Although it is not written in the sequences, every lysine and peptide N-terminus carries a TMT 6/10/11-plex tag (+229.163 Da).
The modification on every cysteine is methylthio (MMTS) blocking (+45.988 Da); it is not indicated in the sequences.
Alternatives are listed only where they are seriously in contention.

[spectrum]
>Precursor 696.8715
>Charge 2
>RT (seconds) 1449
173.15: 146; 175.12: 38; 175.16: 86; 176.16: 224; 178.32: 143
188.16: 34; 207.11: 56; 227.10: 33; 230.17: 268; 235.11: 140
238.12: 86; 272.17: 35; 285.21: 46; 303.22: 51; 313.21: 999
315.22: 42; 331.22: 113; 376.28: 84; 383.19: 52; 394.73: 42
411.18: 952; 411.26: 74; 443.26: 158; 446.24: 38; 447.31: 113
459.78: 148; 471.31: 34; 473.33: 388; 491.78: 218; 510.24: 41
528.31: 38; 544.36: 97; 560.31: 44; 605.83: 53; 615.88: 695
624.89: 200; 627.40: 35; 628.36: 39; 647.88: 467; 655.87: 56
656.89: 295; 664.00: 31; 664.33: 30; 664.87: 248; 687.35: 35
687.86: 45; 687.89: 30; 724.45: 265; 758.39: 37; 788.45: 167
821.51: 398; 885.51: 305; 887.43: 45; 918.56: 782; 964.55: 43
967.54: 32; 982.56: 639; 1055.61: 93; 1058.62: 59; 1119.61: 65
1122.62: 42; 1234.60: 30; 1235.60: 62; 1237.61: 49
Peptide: T(ph)PPPM(ox)APK
ID confidence: 0.99
Modifications: phosphorylation on T1 and oxidation on M5
Formula: C54[13C]8H104N11[15N]2O18PS
Theoretical neutral mass: 1391.7290 Da
Error: -0.4 ppm
Bond coverage: 6 of 7
Organism: Mus musculus
Interpreted peaks: 230.17 [cleaved tag], 376.28 [y1+], 383.19 [a1+], 394.73 [y5++], 411.18 [b1+], 411.26 [y6-CH4SO++], 443.26 [y6++], 459.78 [y7-CH4SO++], 473.33 [y2+], 491.78 [y7++], 510.24 [internal PPPM(ox)A], 544.36 [y3+], 627.40 [y4-CH4SO+], 647.88 [p-H3PO4++], 664.87 [p-CH4SO++], 687.86 [p-H2O++], 724.45 [y5-CH4SO+], 788.45 [y5+], 821.51 [y6-CH4SO+], 885.51 [y6+], 918.56 [y7-CH4SO+], 982.56 [y7+]

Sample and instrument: Sample from Mus musculus. The protein sample was treated with trypsin for digestion. The mass spectrometer was Orbitrap Fusion Lumos.